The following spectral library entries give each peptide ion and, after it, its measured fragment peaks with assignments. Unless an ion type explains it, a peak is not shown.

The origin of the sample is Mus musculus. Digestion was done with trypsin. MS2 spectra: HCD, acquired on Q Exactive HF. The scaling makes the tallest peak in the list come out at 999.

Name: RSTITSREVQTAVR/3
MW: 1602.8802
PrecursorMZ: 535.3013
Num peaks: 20
101.071 86 imm. Q
157.109 78 y1-H2O
158.093 89 y1-NH3
175.119 508 y1
401.729 83 b7^2
446.272 127 y4
529.297 306 precursor-H2O^3
529.628 999 precursor-NH3^3
557.304 83 y5-NH3
574.331 184 y5
579.818 98 b10^2
621.336 100 b11-H2O^2
665.857 303 b12^2
673.400 140 y6
680.880 94 y12^2
715.390 265 b13^2
724.398 352 y13^2
785.427 106 b7-NH3
802.442 151 precursor^2
914.465 114 b8-NH3
Assignment confidence: confident, 99%